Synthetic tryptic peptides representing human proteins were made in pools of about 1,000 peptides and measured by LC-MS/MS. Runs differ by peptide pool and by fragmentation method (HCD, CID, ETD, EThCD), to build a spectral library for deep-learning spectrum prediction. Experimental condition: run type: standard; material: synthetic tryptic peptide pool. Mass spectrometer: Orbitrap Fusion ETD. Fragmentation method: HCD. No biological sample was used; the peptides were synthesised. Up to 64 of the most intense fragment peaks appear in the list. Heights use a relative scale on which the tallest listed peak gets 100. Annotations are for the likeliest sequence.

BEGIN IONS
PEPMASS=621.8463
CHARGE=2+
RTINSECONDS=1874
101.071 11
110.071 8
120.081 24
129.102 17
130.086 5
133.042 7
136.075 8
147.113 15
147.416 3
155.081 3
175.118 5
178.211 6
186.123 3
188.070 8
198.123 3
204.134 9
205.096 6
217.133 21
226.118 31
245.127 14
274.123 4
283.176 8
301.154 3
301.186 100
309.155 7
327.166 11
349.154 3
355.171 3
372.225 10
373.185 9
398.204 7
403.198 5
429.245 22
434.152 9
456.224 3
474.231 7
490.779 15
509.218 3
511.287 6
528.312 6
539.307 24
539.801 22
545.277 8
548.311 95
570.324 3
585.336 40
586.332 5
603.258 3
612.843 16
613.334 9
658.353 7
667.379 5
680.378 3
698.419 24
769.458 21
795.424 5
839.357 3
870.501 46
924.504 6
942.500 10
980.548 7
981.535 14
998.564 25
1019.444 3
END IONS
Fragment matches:
- y1, 147.113
- y2, 204.134
- y3, 301.186
- y4, 372.225
- y5, 429.245
- y6, 528.312
- y7, 585.336
- y8, 698.419
- y9, 769.458
- y10, 870.501
- y11, 998.564
- y12(2+), 548.311
- b2, 245.127
- b3, 373.185
- b4, 474.231
- b5, 545.277
- b6, 658.353
- b10, 942.500
- y1-H2O, 129.102
- y1-NH3, 130.086
- y2-H2O, 186.123
- y3-H2O, 283.176
- y6-NH3, 511.287
- y11-H2O, 980.548
- y11-NH3, 981.535
- y11-H2O(2+), 490.779
- y12-H2O(2+), 539.307
- y12-NH3(2+), 539.801
- b3-H2O, 355.171
- b4-H2O, 456.224
- b10-H2O, 924.504
- a2, 217.133
- precursor-H2O(2+), 612.843
- precursor-NH3(2+), 613.334
- int(PG), 155.081
- int(PQ-CO), 198.123
- int(PQ), 226.118
- int(QTA), 301.154
- int(PQT-H2O), 309.155
- int(PQT), 327.166
- int(PQTA), 398.204
- imm Q, 101.071
- imm F, 120.081
- y7 M+1, 586.332
Candidate sequences:
* FPQTAIGVGAPGK 99%
Chemical formula: C57H91N15O16
Theoretical neutral mass: 1241.6768 Da
Matched intensity: 88%
Bond coverage: 12 of 12
Termini: one end was not made by the enzyme